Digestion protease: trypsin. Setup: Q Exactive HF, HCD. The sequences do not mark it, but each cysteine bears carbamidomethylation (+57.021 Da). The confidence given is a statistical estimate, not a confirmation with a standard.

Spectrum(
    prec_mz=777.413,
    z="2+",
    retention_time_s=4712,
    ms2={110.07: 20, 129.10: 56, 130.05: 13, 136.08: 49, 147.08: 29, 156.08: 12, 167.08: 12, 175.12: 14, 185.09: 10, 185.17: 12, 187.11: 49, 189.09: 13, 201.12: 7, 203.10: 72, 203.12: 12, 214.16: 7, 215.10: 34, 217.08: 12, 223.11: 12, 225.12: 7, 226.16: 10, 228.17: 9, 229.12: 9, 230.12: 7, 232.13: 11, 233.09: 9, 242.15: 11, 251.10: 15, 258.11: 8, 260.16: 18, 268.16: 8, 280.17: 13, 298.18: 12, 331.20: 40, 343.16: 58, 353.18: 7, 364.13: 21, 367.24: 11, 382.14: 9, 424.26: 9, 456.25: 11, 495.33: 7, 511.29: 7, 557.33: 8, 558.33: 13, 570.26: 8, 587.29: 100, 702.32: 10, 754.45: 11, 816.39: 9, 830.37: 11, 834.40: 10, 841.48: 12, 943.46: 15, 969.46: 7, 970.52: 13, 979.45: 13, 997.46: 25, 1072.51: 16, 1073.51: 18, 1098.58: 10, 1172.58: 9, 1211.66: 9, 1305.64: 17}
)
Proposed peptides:
#1 DVQLQESGPGLVKPS (99%)
Calculated mass: 1552.8097 Da
Explained intensity: 32%
Bonds covered: 8 of 14
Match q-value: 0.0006
Measured neutral mass: 1552.811 Da
Peptide ends: one end was not made by the enzyme
Residues whose order the peaks leave open: D1-V2, G8-V12, P14-S15
Annotated peaks: 185.09 y2-H2O, 187.11 a2, 203.10 y2, 215.10 b2, 268.16 int PGL, 331.20 y3, 343.16 b3, 367.24 int PGLV, 456.25 b4, 495.33 int PGLVK, 754.45 y8, 841.48 y9, 970.52 y10, 1098.58 y11, 1211.66 y12